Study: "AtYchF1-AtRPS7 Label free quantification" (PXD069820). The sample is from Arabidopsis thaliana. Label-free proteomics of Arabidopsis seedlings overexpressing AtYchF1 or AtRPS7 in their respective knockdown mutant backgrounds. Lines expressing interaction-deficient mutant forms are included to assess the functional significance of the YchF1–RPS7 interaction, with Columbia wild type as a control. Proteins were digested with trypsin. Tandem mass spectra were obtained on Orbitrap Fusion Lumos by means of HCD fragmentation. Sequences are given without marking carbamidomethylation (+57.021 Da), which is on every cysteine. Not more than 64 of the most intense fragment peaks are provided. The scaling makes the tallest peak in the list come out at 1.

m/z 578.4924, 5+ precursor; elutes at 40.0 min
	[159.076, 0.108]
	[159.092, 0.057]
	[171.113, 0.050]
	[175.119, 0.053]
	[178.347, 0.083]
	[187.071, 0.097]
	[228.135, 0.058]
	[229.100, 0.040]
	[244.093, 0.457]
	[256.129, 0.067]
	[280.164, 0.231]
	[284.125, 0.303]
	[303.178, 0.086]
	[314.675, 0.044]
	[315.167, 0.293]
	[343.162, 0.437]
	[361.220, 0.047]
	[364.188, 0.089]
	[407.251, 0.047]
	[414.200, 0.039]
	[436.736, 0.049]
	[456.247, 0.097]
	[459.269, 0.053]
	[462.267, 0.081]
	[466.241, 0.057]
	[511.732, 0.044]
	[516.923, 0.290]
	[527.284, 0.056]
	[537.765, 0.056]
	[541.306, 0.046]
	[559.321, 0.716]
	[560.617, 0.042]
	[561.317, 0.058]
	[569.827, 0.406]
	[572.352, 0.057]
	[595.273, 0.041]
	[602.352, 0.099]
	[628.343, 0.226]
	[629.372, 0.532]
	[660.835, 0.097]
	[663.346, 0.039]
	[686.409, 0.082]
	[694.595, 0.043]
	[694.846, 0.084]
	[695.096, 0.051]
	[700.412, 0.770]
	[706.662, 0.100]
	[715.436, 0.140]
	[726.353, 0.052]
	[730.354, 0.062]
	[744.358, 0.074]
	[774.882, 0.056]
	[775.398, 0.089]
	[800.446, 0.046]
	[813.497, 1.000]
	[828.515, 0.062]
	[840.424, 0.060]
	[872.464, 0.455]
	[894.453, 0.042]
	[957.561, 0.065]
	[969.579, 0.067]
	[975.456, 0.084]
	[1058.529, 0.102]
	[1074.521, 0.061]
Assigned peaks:
y1 +R	175.119
y3 +VS	361.220
y4 +T	462.267
y5 +P	559.321
y5^2	280.164
y15^2	840.424
y15^3	560.617
b2 +IG	171.113
b20^3	744.358
y5-H2O	541.306
b6-H2O	561.317
imm. W	159.092
Proposed peptide: IGIAHSPAWFEPHDLKDSNDVPTVSR (strong)
Modified residues: none; Formula: C129H194N36O40; Calculated mass: 2887.4253 Da; Mass error: +0.1 ppm; Backbone bonds with an ion: 7 of 25; Order not fixed by the main ion series: I1-G2, I3-E11, P12-D20, V24-S25
Further peaks fit a co-eluting peptide: DAGVIAGLNVAR (2+, m/z 578.33): b2 187.071, b3 244.093, b4 343.162, b5 456.247, y4 459.269, b6 527.284, y5 572.352, y6 629.372, y7 700.412, y8 813.497, y10 969.579